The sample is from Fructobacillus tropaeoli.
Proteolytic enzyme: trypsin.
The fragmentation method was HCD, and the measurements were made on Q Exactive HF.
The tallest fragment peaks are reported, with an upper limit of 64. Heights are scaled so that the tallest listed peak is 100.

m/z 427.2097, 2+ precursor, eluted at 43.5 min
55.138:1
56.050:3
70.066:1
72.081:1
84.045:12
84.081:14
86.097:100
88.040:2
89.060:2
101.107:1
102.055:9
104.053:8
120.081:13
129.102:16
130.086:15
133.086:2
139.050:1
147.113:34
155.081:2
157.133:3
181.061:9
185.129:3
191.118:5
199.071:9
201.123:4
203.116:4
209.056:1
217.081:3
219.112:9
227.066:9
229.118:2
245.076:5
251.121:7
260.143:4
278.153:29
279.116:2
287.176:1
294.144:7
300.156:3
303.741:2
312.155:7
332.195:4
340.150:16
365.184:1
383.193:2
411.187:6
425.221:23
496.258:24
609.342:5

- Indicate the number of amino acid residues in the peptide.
  It contains 7 residues.

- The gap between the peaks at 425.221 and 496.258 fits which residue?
  With a residue mass of 71.037, alanine (A) matches the gap of 71.037.

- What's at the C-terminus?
  Lysine (K)

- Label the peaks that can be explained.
  y1 +K: 147.113
y2 +M: 278.153
y3 +F: 425.221
y4 +A: 496.258
y5 +L: 609.342
b2 +ED: 245.076
y1-H2O: 129.102
y1-NH3: 130.086
y2-H2O: 260.143
b2-H2O: 227.066
b3-H2O: 340.150
b4-H2O: 411.187
a1: 102.055
a2: 217.081
int. LA-CO: 157.133
int. LA: 185.129
int. AF-CO: 191.118
int. DL-CO: 201.123
int. AF: 219.112
int. DL: 229.118
int. FM-CO: 251.121
int. FM: 279.116
int. DLA: 300.156
int. LAF: 332.195
imm(E-H2O): 84.045
imm(K-NH3): 84.081
imm(L/I): 86.097
imm(D): 88.040
imm(K): 101.107
imm(M): 104.053
imm(F): 120.081

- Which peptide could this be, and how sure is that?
  * EDLAFMK | 99%

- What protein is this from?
  Aminotransferase (FTRO_0011370, A0A3F3HCP1), residues 284 to 290.

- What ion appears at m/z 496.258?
  The ion at m/z 496.258 is y4, corresponding to the last 4 residues (AFMK), charge 1+.

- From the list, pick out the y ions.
  y1, y2, y3, y4 and y5.